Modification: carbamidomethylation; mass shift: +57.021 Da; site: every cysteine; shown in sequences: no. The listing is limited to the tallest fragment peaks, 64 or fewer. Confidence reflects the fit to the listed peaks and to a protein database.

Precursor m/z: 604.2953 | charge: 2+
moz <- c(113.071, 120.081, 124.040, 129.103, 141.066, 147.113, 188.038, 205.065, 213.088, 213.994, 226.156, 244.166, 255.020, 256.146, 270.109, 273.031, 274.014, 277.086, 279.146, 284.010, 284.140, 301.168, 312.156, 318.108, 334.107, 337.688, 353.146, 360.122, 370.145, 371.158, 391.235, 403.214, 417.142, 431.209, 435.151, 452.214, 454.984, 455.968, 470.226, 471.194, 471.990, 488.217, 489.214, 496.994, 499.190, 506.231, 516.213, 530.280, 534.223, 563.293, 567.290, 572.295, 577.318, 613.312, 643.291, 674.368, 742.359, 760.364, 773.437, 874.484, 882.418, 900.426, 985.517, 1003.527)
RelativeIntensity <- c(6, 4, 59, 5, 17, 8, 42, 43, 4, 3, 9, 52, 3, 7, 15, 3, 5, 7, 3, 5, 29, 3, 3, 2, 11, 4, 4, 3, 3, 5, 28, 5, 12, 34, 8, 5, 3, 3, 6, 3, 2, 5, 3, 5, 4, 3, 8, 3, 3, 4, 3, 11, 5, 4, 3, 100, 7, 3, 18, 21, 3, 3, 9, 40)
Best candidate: GM(+15.99)ETVPWFPK
Certainty: 0.99
Other candidates: none
Modifications: oxidation on M2
Calculated mass: 1206.5743 Da
Precursor mass error: +1.4 ppm
Intensity explained: 71%
Bond coverage: 8 of 9
Protein's organism: Homo sapiens
Neutral mass: 1206.576 Da
Explained peaks:
m/z 147.113: y1 +K
m/z 244.166: y2 +P
m/z 391.235: y3 +F
m/z 577.318: y4 +W
m/z 674.368: y5 +P
m/z 337.688: y5(2+)
m/z 773.437: y6 +V
m/z 874.484: y7 +T
m/z 1003.527: y8 +E
m/z 205.065: b2 +GM(+15.99)
m/z 334.107: b3 +E
m/z 435.151: b4 +T
m/z 534.223: b5 +V
m/z 129.103: y1-H2O
m/z 226.156: y2-H2O
m/z 985.517: y8-H2O
m/z 141.066: b2-CH4SO
m/z 270.109: b3-CH4SO
m/z 371.158: b4-CH4SO
m/z 417.142: b4-H2O
m/z 470.226: b5-CH4SO
m/z 516.213: b5-H2O
m/z 900.426: b8-CH4SO
m/z 506.231: a5
m/z 572.295: p-CH4SO(2+)
m/z 256.146: int(PW-CO)
m/z 277.086: int(M(+15.99)E)
m/z 284.140: int(PW)
m/z 431.209: int(PWF)
m/z 530.280: int(VPWF)
m/z 120.081: imm(F)

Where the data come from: Species: Homo sapiens. How were the ions fragmented? By HCD.